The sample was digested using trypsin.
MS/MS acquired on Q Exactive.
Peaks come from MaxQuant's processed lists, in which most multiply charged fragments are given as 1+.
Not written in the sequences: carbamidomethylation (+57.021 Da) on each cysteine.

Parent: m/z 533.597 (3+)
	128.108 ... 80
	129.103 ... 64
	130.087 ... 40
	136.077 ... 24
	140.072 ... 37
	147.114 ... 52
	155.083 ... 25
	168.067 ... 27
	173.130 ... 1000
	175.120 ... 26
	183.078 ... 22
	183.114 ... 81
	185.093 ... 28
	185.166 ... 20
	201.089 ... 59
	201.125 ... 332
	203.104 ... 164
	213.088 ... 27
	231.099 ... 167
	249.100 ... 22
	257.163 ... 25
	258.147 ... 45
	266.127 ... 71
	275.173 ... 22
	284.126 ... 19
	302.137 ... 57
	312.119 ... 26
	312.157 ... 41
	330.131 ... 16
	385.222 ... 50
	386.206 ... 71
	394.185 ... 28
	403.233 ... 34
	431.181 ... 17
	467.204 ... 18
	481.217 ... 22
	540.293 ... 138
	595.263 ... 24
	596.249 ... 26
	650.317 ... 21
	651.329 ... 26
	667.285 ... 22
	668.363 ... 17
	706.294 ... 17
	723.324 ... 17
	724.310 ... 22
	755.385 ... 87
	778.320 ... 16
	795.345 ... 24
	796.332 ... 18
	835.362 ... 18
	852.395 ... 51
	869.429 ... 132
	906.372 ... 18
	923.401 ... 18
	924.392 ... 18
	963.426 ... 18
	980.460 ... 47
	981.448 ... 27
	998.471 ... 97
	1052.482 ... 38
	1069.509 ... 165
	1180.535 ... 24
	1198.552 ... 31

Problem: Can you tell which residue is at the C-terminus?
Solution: Lysine [K].

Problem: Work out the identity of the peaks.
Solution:
- 147.114: y(1)
- 275.173: y(2)
- 403.233: y(3)
- 540.293: y(4)
- 755.385: y(6)
- 869.429: y(7)
- 998.471: y(8)
- 1069.509: y(9)
- 1198.552: y(10)
- 201.125: b(2)
- 129.103: y(1)-H2O
- 130.087: y(1)-NH3
- 257.163: y(2)-H2O
- 258.147: y(2)-NH3
- 385.222: y(3)-H2O
- 386.206: y(3)-NH3
- 651.329: y(5)-NH3
- 852.395: y(7)-NH3
- 980.460: y(8)-H2O
- 981.448: y(8)-NH3
- 1052.482: y(9)-NH3
- 1180.535: y(10)-H2O
- 183.114: b(2)-H2O
- 173.130: a(2)
- 183.078: internal-EA-H2O
- 201.089: internal-EA
- 203.104: internal-TE-CO
- 213.088: internal-TE-H2O
- 231.099: internal-TE
- 266.127: internal-QH
- 284.126: internal-TEA-H2O
- 302.137: internal-TEA
- 312.119: internal-EAE-H2O
- 330.131: internal-EAE
- 394.185: internal-QHQ
- 431.181: internal-TEAE
- 467.204: internal-NSQH
- 481.217: internal-SQHQ

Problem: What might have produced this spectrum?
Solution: SLVTEAENSQHQQK (prob. 99%)

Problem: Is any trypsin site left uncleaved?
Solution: None were missed.

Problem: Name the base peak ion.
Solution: The ion a(2) gives the peak at m/z 173.130; it corresponds to the first 2 residues (SL), charge 1+, minus CO.

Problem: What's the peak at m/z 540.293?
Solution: The ion y(4) gives the peak at m/z 540.293; it corresponds to the last 4 residues (HQQK), charge 1+.

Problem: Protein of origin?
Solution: Protein 4.1 (EPB41, P11171), residues 6 to 19.